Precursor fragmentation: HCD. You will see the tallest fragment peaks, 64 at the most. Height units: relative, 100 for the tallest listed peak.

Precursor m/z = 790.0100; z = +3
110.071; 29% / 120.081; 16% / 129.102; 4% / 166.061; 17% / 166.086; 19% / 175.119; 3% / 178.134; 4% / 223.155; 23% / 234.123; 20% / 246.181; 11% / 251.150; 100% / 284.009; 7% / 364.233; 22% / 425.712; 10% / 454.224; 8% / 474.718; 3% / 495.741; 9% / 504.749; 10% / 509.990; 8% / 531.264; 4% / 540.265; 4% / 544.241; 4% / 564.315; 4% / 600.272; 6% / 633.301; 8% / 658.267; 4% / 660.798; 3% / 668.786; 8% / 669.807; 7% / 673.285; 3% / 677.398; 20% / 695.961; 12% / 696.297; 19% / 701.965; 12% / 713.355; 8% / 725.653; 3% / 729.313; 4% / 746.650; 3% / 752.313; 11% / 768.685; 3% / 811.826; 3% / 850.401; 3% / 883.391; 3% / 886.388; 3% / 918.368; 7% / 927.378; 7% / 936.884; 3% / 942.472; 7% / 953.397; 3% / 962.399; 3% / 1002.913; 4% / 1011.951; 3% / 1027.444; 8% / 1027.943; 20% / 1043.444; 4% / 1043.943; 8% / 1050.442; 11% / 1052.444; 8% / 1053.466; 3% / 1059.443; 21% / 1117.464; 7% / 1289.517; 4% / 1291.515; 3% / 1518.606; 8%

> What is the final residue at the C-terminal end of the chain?
Phenylalanine, symbol F.

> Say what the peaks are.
[(110.07, "imm(H)"), (120.08, "imm(F)"), (166.09, "y1"), (223.16, "a2"), (251.15, "b2"), (364.23, "b3"), (425.71, "b7^2"), (454.22, "b8^2"), (495.74, "b9-18^2"), (504.75, "b9^2"), (531.26, "b10-18^2"), (540.27, "b10^2"), (633.30, "y6"), (660.80, "b13-18^2"), (669.81, "b13^2"), (713.36, "b6"), (752.31, "y21^3"), (768.69, "precursor-64^3"), (883.39, "y8"), (1002.91, "y19^2"), (1027.44, "y20-64^2"), (1043.44, "b20-18^2"), (1043.94, "b20-18^2 13C"), (1050.44, "y20-18^2"), (1052.44, "b20^2"), (1053.47, "y10-64"), (1059.44, "y20^2"), (1117.46, "y10"), (1289.52, "y12"), (1518.61, "y15")]

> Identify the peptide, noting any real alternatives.
LHLEGYHGTAGDSM(ox)SYHSGSVF - 99%